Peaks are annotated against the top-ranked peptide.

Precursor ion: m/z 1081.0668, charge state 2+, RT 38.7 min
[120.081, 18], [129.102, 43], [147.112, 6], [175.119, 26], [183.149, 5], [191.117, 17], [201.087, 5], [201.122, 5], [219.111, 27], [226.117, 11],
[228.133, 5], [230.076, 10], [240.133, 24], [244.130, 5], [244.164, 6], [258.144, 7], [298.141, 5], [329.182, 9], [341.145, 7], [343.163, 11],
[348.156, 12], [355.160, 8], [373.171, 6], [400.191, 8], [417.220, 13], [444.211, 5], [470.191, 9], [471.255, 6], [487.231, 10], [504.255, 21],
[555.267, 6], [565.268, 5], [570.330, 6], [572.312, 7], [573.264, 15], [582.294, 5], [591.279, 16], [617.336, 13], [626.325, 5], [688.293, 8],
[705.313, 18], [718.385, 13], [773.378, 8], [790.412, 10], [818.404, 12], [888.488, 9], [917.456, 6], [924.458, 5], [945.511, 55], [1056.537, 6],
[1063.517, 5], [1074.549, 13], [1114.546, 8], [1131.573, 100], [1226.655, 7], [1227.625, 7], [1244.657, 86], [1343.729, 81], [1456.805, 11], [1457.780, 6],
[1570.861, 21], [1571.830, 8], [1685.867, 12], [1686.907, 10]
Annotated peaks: {"120.081": "imm. F", "175.119": "y1", "191.117": "a2", "201.087": "AE internal", "201.122": "LS internal", "219.111": "b2", "228.133": "NI internal", "230.076": "DN internal", "240.133": "EK-H2O internal", "244.130": "KD internal", "258.144": "EK internal", "329.182": "AEK internal", "343.163": "DNI internal", "348.156": "b3", "355.160": "EKD-H2O internal", "373.171": "EKD internal", "400.191": "y4-NH3", "417.220": "y4", "444.211": "AEKD internal", "471.255": "KDNI internal", "487.231": "y5-NH3", "504.255": "y5", "573.264": "b5-H2O", "591.279": "b5", "617.336": "y6", "688.293": "b6-NH3", "705.313": "b6", "718.385": "y7", "790.412": "a7", "818.404": "b7", "888.488": "y9", "917.456": "b8", "945.511": "y10", "1056.537": "y11-H2O", "1074.549": "y11", "1114.546": "y12-NH3", "1131.573": "y12", "1226.655": "y13-H2O", "1227.625": "y13-NH3", "1244.657": "y13", "1343.729": "y14", "1456.805": "y15", "1570.861": "y16", "1685.867": "y17"}
Best match: FAEKDNIVLGEGGITLSGGQR
How sure: 99%
Modifications: none | Monoisotopic mass: 2160.1175 Da | Cleavages seen: 16 of 20 | Precursor neutral mass: 2160.119 Da | Order not shown by the fragments: F1-A2, G13-I14, G18-Q20

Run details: Sample conditions: run type: standard. Note that fragmentation was by HCD. Source: synthetic peptides.